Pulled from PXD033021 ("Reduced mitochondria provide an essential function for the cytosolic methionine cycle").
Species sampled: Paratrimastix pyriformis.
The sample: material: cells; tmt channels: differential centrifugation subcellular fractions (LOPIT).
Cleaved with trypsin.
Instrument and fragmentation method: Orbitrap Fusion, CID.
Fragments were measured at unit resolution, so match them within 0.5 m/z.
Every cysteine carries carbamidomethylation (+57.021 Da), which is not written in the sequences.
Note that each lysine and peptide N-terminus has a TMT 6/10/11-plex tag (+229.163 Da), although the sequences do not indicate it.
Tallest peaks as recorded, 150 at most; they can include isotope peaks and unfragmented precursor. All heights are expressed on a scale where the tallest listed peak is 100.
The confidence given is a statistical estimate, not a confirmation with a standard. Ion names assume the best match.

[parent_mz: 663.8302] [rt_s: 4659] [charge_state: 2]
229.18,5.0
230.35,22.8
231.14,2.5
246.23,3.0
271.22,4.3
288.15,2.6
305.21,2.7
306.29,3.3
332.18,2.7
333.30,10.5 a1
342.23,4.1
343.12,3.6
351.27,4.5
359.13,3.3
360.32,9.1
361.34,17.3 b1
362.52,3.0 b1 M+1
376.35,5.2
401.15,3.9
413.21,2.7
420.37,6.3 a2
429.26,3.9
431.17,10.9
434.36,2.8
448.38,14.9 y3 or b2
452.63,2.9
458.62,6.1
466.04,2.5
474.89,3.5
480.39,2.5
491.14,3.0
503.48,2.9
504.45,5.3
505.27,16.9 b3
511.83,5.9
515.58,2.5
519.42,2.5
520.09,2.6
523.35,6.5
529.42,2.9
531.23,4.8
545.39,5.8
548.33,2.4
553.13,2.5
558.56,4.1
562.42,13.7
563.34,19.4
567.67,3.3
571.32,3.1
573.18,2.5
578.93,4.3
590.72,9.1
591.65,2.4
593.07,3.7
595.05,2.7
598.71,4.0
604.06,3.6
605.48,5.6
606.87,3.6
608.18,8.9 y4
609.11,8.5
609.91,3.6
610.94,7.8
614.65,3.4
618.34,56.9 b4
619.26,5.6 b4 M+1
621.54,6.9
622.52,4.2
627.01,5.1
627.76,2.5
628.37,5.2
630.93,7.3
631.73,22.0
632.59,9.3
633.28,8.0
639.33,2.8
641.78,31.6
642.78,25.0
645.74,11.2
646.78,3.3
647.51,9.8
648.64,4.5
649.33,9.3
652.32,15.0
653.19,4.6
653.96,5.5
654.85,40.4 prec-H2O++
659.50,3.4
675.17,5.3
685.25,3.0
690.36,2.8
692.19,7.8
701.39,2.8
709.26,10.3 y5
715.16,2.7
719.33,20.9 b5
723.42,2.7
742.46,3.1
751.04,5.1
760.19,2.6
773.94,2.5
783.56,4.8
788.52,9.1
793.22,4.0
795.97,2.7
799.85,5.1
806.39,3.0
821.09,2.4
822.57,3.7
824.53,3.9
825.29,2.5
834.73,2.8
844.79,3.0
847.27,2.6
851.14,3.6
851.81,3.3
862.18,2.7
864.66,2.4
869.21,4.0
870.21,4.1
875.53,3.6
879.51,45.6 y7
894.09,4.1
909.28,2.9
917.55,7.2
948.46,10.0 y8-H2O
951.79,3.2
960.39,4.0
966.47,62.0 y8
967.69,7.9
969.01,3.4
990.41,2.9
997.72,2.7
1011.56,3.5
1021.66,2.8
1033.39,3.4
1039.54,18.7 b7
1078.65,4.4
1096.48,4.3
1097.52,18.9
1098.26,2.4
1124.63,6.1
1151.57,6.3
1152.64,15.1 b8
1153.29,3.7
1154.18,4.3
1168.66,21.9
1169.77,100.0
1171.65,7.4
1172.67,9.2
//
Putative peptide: MSGITCCLR (secure)
Modified residues: only the fixed ones
Molecular formula: C50[13C]4H96N15[15N]O16S3
Error: +0.1 ppm
Share of listed intensity explained: 31%
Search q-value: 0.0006
Observed mass: 1325.646 Da
Cleavage: one end was not made by the enzyme